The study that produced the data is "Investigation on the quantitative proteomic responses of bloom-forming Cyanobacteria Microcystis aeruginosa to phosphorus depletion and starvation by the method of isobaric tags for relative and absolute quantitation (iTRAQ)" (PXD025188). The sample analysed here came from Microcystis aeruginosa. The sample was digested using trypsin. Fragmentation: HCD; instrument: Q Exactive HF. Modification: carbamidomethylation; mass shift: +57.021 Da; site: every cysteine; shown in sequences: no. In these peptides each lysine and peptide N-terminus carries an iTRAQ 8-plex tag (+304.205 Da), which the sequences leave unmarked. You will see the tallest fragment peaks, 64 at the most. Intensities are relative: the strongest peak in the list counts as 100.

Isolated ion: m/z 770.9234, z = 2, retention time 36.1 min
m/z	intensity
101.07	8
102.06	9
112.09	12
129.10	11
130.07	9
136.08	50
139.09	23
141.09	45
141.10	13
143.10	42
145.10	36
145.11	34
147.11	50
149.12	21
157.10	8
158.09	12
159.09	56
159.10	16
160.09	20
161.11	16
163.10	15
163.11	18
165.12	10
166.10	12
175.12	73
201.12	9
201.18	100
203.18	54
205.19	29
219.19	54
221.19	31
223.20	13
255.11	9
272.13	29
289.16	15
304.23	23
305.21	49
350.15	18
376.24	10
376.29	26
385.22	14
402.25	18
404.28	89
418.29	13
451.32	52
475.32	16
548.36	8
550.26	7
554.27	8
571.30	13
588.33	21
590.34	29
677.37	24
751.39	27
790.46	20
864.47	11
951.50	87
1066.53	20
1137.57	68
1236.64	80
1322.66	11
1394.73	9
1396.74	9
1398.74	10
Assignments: [(112.09, "imm R-NH3"), (136.08, "imm Y"), (158.09, "y1-NH3"), (159.09, "imm W"), (175.12, "y1"), (201.12, "internal SI"), (272.13, "y2-NH3"), (289.16, "y2"), (350.15, "internal YW"), (376.29, "a1"), (385.22, "y3-NH3"), (402.25, "y3"), (404.28, "b1"), (475.32, "b2"), (571.30, "y4-NH3"), (588.33, "y4"), (590.34, "b3"), (677.37, "b4"), (751.39, "y5"), (790.46, "b5"), (864.47, "y6"), (951.50, "y7"), (1066.53, "y8"), (1137.57, "y9")]
Likeliest peptide: VADSIYWLNR
Conf.: very strong
Monoisotopic mass: 1539.8352 Da; Cleavages seen: 9 of 9; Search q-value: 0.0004